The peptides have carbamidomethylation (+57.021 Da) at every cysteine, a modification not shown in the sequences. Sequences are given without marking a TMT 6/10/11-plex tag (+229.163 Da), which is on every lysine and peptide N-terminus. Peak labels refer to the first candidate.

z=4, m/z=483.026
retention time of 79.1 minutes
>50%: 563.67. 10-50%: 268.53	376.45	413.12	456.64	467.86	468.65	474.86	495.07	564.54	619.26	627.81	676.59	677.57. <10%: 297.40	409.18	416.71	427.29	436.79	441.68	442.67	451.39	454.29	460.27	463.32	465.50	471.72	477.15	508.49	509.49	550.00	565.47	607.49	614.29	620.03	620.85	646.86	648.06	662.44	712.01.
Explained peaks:
451.39  y3 +YIR
508.49  y4 +G
607.49  y5 +V
416.71  y7^2 +PQ
495.07  y8^2 +R
563.67  y9^2 +H
627.81  y10^2 +Q
456.64  y11^3 +L
676.59  b3 +WFL
474.86  b9^3
Suggested sequence: WFLQHRPQVGYIR
How sure: 0.90
Mods: only the fixed ones | Formula: C89[13C]4H138N25[15N]O19 | Monoisotopic mass: 1928.0736 Da | Cleavages seen: 8 of 12 | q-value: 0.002 | Measured neutral mass: 1928.075 Da | Order not shown by the fragments: W1-F2, P7-Q8, Y11-R13

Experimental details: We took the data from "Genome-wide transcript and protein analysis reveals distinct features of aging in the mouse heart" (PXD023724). Species sampled: Mus musculus. Sample conditions: strain: Diversity Outbred; material: heart; mixed in run: 10 mice of ages 6, 12 and 18 months, both sexes. Peptides were produced with trypsin as the protease. The spectra come from Orbitrap Fusion, and fragmentation was by CID. Fragment tolerance: 0.5 m/z.